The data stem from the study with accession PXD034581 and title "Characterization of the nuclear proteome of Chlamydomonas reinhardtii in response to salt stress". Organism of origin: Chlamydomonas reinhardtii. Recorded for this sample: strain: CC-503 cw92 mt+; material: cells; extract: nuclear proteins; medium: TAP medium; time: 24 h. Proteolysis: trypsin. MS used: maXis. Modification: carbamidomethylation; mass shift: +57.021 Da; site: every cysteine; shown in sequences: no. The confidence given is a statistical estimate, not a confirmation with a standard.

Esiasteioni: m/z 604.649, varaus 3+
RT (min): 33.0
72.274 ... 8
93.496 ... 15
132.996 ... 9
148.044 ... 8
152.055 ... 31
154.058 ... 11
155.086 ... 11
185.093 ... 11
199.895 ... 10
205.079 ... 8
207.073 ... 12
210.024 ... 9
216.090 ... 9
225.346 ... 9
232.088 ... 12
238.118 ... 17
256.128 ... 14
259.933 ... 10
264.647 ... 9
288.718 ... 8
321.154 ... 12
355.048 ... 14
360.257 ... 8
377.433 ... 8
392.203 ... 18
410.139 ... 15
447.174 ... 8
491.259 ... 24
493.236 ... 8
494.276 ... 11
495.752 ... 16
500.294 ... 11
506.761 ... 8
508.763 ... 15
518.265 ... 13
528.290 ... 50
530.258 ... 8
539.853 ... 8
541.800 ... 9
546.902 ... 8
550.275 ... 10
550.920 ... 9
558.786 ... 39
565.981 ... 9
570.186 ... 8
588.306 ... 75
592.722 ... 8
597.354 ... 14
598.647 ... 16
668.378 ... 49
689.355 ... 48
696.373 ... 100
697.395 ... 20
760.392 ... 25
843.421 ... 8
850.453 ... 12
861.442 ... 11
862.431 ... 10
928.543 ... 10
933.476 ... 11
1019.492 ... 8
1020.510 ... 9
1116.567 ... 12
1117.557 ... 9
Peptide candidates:
- RSAAAAPAPGTTATPGTTGR 90%
Modifications: none
Calculated monoisotopic mass: 1810.9286 Da
Cleavages seen: 9 of 19
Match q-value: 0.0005
Protein: Steroid 5-alpha reductase C-terminal domain-containing protein (CHLRE_07g325450v5, A0A2K3DJC3)
Taxon: Chlamydomonas reinhardtii
Residues whose order the peaks leave open: R1-A6, P7-A8, G16-R20
Ion assignments:
238.118 internal PGT-H2O
256.128 internal PGT
264.647 b6^2+
491.259 y5
500.294 a6
518.265 b12-NH3^2+
528.290 b6
550.275 y12-NH3^2+
558.786 y12^2+
588.306 y6
598.647 parent-H2O^3+
668.378 a8
689.355 y7
696.373 b8
760.392 y8
843.421 y9-H2O
850.453 b10
861.442 y9
933.476 b11-H2O
1019.492 y11
1116.567 y12